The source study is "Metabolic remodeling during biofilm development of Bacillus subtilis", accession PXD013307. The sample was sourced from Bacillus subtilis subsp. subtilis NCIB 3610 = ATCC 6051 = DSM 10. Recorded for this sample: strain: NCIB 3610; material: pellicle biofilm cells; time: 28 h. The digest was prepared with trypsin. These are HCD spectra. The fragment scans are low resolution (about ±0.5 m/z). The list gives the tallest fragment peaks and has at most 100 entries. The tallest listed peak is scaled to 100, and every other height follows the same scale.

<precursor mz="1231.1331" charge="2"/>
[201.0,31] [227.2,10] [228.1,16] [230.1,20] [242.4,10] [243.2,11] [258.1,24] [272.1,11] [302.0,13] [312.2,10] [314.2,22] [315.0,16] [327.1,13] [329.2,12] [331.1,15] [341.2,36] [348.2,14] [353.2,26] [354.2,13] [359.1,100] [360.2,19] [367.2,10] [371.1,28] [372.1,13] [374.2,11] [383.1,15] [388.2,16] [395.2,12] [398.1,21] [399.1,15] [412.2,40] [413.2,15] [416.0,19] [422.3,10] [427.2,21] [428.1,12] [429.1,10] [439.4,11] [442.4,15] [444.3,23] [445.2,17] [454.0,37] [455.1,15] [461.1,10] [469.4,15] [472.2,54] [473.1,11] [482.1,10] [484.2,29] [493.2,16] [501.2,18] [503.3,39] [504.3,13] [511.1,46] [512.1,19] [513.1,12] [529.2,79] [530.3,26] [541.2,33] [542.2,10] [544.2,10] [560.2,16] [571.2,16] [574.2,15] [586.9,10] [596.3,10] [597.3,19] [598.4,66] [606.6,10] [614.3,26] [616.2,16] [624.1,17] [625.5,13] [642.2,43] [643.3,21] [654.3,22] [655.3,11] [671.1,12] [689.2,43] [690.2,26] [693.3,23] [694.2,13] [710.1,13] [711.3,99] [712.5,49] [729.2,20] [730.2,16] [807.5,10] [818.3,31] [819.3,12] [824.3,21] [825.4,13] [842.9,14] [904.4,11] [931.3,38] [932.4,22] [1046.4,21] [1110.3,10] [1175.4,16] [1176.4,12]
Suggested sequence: SAAEIGISLPFSIEDLEWDLQK
Match probability: 0.99
Molecular formula: C112H173N25O37; Calculated monoisotopic mass: 2460.2424 Da; Matched intensity: 48%; Cleavages seen: 13 of 21; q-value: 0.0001; Stretches of unproven order: S1-A3, L9-I13, L20-K22
Annotation:
* 359.1 = b4
* 711.3 = b8-H2O
* 529.2 = b6
* 472.2 = b5
* 712.5 = b8-H2O M+1
* 511.1 = b6-H2O
* 689.2 = y5
* 642.2 = b7
* 503.3 = y4
* 931.3 = y7
* 341.2 = b4-H2O
* 818.3 = y6
* 530.3 = b6 M+1
* 614.3 = a7
* 258.1 = y2-NH3
* 932.4 = y7 M+1
* 824.3 = b9-H2O
* 1046.4 = y8
* 643.3 = b7 M+1
* 729.2 = b8
* 230.1 = b3
* 512.1 = b6-H2O M+1
* 360.2 = b4 M+1
* 501.2 = a6
* 624.1 = b7-H2O
* 1175.4 = y9
* 388.2 = y3
* 331.1 = a4
* 825.4 = b9-H2O M+1
* 504.3 = y4 M+1
* 819.3 = y6 M+1
* 1176.4 = y9 M+1
* 473.1 = b5 M+1